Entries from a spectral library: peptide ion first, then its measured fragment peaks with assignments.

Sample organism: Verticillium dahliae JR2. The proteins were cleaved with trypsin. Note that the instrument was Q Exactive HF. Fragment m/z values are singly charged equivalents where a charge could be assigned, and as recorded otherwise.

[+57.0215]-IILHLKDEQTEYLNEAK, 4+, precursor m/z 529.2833
147.113(0.05) = y1
159.092(0.03)
171.112(0.04) = b1
175.118(0.05)
185.165(0.53)
187.087(0.05)
187.143(0.04)
199.180(0.06)
211.180(0.12)
213.087(0.03)
213.160(0.17)
218.150(0.23) = y2
223.155(0.06) = internal-LH-CO
228.134(0.06) = internal-LN
244.092(0.19) = internal-NE
249.159(0.04)
251.150(0.15) = internal-LH
254.151(0.04)
256.202(0.53) = a2
258.147(0.04)
270.180(0.03)
284.196(0.18) = b2
291.164(0.03)
315.129(0.06) = internal-NEA
323.130(0.03)
329.181(0.15) = y3-H2O
347.192(0.08) = y3
357.178(0.05) = internal-LNE
362.203(0.13)
364.233(0.14) = internal-ILH
385.244(0.05)
386.888(0.03)
391.197(0.04) = internal-YLN
426.202(0.03)
444.212(0.05) = y4-NH3
447.266(0.03)
461.232(0.52) = y4
534.342(0.06) = b4
574.319(0.40) = y5
651.351(0.05)
652.306(0.06)
687.446(0.11)
700.344(0.09)
718.391(0.03)
737.383(0.77) = y6
799.401(0.04)
800.416(0.05)
827.504(0.06)
845.513(1.00)
958.588(0.12)
987.559(0.04)
1353.894(0.06)
1354.286(0.03)
Estimated probability: 0.90

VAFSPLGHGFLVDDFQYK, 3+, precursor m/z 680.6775
143.118(0.64) = a2
147.113(0.21) = y1
167.093(0.06) = internal-GH-CO
171.113(0.54) = b2
183.149(0.12) = internal-PL-CO
185.165(0.07)
191.118(0.17) = internal-AF-CO
195.087(0.15) = internal-GH
201.123(0.06)
207.113(0.18) = internal-FS-CO
211.144(0.05) = internal-PL
219.112(0.05) = internal-AF
230.078(0.27)
235.107(0.13) = internal-FS
252.108(0.05) = internal-GHG
273.159(0.12)
276.134(0.14) = internal-FQ
280.166(0.05)
285.194(0.05)
292.166(0.04) = y2-H2O
310.177(0.56) = y2
318.181(0.11) = b3
377.226(0.15)
405.221(0.15) = b4
420.222(0.11) = y3-H2O
421.209(0.14) = y3-NH3
438.233(0.15) = y3
458.188(0.07)
558.256(0.05)
585.304(0.44) = y4
609.315(0.15) = internal-PLGHGF
611.333(0.11)
639.314(0.06)
696.338(0.16)
700.334(0.25) = y5
713.344(0.07) = y12(2+)
803.441(0.35)
809.410(0.18) = y14-H2O(2+)
815.355(0.48) = y6
843.414(0.10)
861.937(0.19) = y15(2+)
914.424(0.45) = y7
936.467(0.15)
956.497(0.04)
1017.523(0.12)
1027.518(0.36) = y8
1051.510(0.16)
1138.552(0.06)
1170.584(0.05)
1174.565(0.21) = y9
1198.585(0.06)
1231.595(1.00) = y10
1285.614(0.16)
1326.647(0.11)
1350.397(0.06)
1368.635(0.20)
1368.658(0.18) = y11
1414.655(0.05)
1425.669(0.30) = y12
1432.689(0.04)
1635.813(0.93) = y14
1723.847(0.25)
1869.899(0.25) = y16
1940.937(0.29) = y17
Estimated probability: 0.99

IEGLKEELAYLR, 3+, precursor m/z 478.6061
102.056(0.15) = immonium E
120.081(0.23)
129.066(0.06)
129.102(1.00)
136.076(0.28) = immonium Y
143.118(0.09)
147.114(0.07)
159.076(0.06)
173.128(0.07)
175.120(0.37) = y1
201.124(0.21)
215.139(0.54) = a2
228.178(0.04)
243.134(0.23) = b2
261.156(0.05)
288.204(0.06) = y2
300.154(0.05) = b3
402.272(0.04)
410.241(0.04)
428.245(0.05)
438.956(0.04)
451.267(0.31) = y3
503.279(0.05)
508.618(0.04)
522.303(0.54) = y4
567.292(0.15)
573.399(0.06)
602.330(0.06)
626.361(0.06)
628.438(0.06)
635.390(0.31) = y5
653.503(0.04)
727.417(0.05)
755.400(0.16)
764.430(0.35) = y6
765.416(0.06)
799.417(0.07) = b7
806.441(0.17)
857.540(0.17)
875.457(0.05) = y7-H2O
893.320(0.04)
893.474(0.95) = y7
919.539(0.15)
1021.570(0.44) = y8
1048.571(0.04)
1191.680(0.13) = y10
1302.708(0.19) = y11-H2O
1320.724(0.20) = y11
1352.819(0.06)
Estimated probability: 0.99

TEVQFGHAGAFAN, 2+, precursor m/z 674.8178
101.071(0.05) = immonium Q
102.055(0.06) = immonium E
110.071(0.07) = immonium H
120.081(0.33) = immonium F
129.102(0.06)
130.086(0.04)
133.061(0.47) = y1
140.070(0.09)
147.113(0.05)
157.133(0.16)
159.076(0.04)
168.066(0.09)
175.119(0.03)
185.092(0.06)
185.128(0.04)
187.071(0.15) = y2-NH3
191.118(0.06) = internal-AF-CO
203.103(0.61) = a2
204.098(0.20) = y2
213.087(0.04) = b2-H2O
219.112(0.07) = internal-AF
228.134(0.11) = internal-VQ
231.097(1.00) = b2
244.165(0.05)
266.125(0.04) = internal-GHA
330.167(0.13) = b3
394.182(0.05)
413.191(0.04) = internal-FGHA
470.218(0.04)
513.254(0.05)
541.252(0.18)
550.263(0.02) = y6
612.289(0.05)
640.317(0.06)
652.286(0.05)
669.309(0.07)
687.319(0.05) = y7
688.320(0.06)
697.338(0.02)
744.345(0.09) = y8
759.354(0.08)
768.378(0.09)
771.363(0.07)
799.368(0.12) = b7
816.375(0.06)
870.409(0.13) = b8
874.387(0.02) = y9-NH3
887.425(0.05)
891.409(0.15) = y9
915.448(0.08)
916.439(0.03)
927.430(0.07) = b9
970.471(0.06) = a10
985.429(0.05)
986.479(0.09)
998.471(0.28) = b10
1001.456(0.04)
1002.443(0.13) = y10-NH3
1019.473(0.05) = y10
1118.528(0.13) = y11
1127.522(0.03) = b11-H2O
1145.534(0.15) = b11
1163.517(0.05)
1216.572(0.04) = b12
Estimated probability: 0.99

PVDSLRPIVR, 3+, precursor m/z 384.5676
84.082(0.01)
86.097(0.05) = immonium L/I
112.088(0.02) = immonium R-NH3
113.071(0.02)
115.087(0.03)
116.071(0.01)
120.081(0.03)
129.103(0.01)
131.082(0.01)
141.066(0.01)
158.093(0.03) = y1-NH3
159.077(0.01)
169.134(0.33) = a2
173.129(0.04) = internal-SL-CO
175.071(0.02) = internal-DS-CO
175.119(0.21) = y1
183.150(0.01)
187.108(0.02) = internal-VD-CO
197.129(0.03) = b2
201.123(0.01) = internal-SL
203.067(0.01) = internal-DS
212.104(0.01)
215.103(0.02) = internal-VD
251.152(0.01)
253.166(0.01)
257.162(0.02) = y2-NH3
302.136(0.01) = internal-VDS
375.218(0.01)
389.249(0.02)
390.254(0.06)
412.264(0.01) = y7-NH3(2+)
414.213(0.03)
456.297(0.01)
467.299(0.01) = y4-NH3
469.284(0.03) = y8-H2O(2+)
472.251(0.02) = internal-DSLR
484.325(0.24) = y4
518.818(0.01) = y9-H2O(2+)
519.311(0.01) = y9-NH3(2+)
537.323(0.02)
538.326(0.04)
567.360(0.01)
569.379(0.01)
608.358(0.03)
609.363(0.07)
623.400(0.06) = y5-NH3
666.427(0.01)
670.421(0.01)
682.391(0.03)
736.481(0.03) = y6-NH3
753.468(0.05)
753.511(0.03) = y6
781.459(0.05)
823.517(0.05) = y7-NH3
840.542(0.62) = y7
852.529(0.02)
880.522(0.03)
938.546(0.12) = y8-NH3
955.570(0.79) = y8
1054.639(1.00) = y9
1151.688(0.08) = prec
Estimated probability: 0.99